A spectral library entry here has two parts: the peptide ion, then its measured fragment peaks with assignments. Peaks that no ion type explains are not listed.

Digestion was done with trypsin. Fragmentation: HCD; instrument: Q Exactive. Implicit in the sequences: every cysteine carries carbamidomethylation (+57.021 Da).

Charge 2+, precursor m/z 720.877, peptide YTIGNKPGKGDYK
129.102|100 y1-H2O
130.087|13 y1-NH3
136.076|36 immonium Y
147.113|19 y1
237.124|30 a2
243.145|12 NK internal
247.107|23 b2-H2O
254.150|8 TIG-H2O internal
265.118|19 b2
272.159|5 TIG internal
283.177|9 KPG internal
292.165|5 y2-H2O
310.177|37 y2
360.192|12 b3-H2O
417.207|5 b4-H2O
435.223|22 b4
455.225|15 PGKGD internal
482.224|10 y4
588.822|5 y11^2
618.289|6 PGKGDY internal
746.386|14 y7-H2O
764.395|44 y7
892.481|9 y8
1063.559|33 y10
1131.577|9 b11
1176.635|15 y11
Confidence in the match: 99%

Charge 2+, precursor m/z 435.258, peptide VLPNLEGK
129.102|39 y1-H2O
130.086|15 y1-NH3
147.113|16 y1
184.108|5 PN-CO internal
185.165|100 a2
186.124|6 y2-H2O
187.108|3 y2-NH3
200.140|5 NL-CO internal
204.134|33 y2
212.103|42 PN internal
213.160|18 b2
228.134|5 NL internal
243.134|2 LE internal
315.166|16 y3-H2O
320.669|5 y6-NH3^2
325.187|24 LPN internal
329.182|21 y6^2
333.177|12 y3
357.178|4 NLE internal
446.262|20 y4
454.229|18 PNLE internal
543.278|8 y5-NH3
560.305|22 y5
639.351|4 y6-H2O
657.357|66 y6
Confidence in the match: 99%

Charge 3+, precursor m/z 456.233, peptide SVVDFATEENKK
120.081|47 immonium F
129.103|18 y1-H2O
130.087|5 y1-NH3
147.113|7 y1
159.113|100 a2
169.097|7 b2-H2O
187.108|21 b2
191.118|6 FA-CO internal
215.103|12 VD internal
219.113|4 FA internal
231.098|2 TE internal
235.108|22 DF-CO internal
243.147|4 NK internal
263.103|9 DF internal
275.209|3 y2
334.140|3 DFA internal
362.172|6 VDF internal
372.227|2 y3-NH3
374.697|2 y6^2
389.252|6 y3
474.741|2 y8-H2O^2
483.749|3 y8^2
500.284|3 y4-H2O
518.294|5 y4
541.264|3 y9^2
629.328|2 y5-H2O
647.336|6 y5
748.384|17 y6
801.409|3 y7-H2O
819.422|13 y7
966.492|8 y8
1081.516|7 y9
Confidence in the match: 99%

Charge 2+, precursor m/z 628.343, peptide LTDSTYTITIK
129.103|43 y1-H2O
130.086|35 y1-NH3
136.076|35 immonium Y
147.113|45 y1
187.144|100 a2
197.129|36 b2-H2O
215.139|58 b2
260.197|13 y2
312.155|16 b3-H2O
316.187|10 TIT internal
330.168|11 b3
361.245|72 y3
474.331|19 y4
575.380|24 y5
738.443|25 y6
839.486|17 y7
926.521|28 y8
1023.547|10 y9-H2O
1041.548|51 y9
1142.595|23 y10
Confidence in the match: 99%